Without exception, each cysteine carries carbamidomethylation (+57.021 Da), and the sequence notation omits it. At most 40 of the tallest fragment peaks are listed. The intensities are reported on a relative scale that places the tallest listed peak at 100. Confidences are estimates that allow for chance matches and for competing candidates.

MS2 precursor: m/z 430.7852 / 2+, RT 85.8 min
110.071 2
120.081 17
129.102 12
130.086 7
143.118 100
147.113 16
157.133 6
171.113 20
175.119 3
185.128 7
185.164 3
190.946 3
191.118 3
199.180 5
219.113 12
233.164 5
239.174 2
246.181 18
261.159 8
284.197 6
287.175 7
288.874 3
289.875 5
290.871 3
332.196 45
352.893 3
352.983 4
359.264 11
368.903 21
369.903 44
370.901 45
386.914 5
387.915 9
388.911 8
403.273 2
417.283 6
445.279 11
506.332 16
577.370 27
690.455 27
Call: GLLAFLVK
Est. probability: 99%
Mods: none | Calculated monoisotopic mass: 859.5531 Da | Explained intensity: 67% | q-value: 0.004 | Observed mass: 859.556 Da | Residues whose order the peaks leave open: G1-L2
Identified fragments:
y1	147.113
y2	246.181
y3	359.264
y4	506.332
y5	577.370
y6	690.455
b2	171.113
b3	284.197
y1-H2O	129.102
y1-NH3	130.086
a2	143.118
internal LA-CO	157.133
internal LA	185.128
internal AF-CO	191.118
internal AF	219.113
internal FL-CO	233.164
internal FL	261.159
internal LAF	332.196
internal LLAF	445.279
immonium F	120.081

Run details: The material is from Homo sapiens. Sample conditions: strain: VCaP; material: prostate cancer cell line. Digestion: trypsin. MS instrument: Q Exactive Plus | fragmentation: HCD.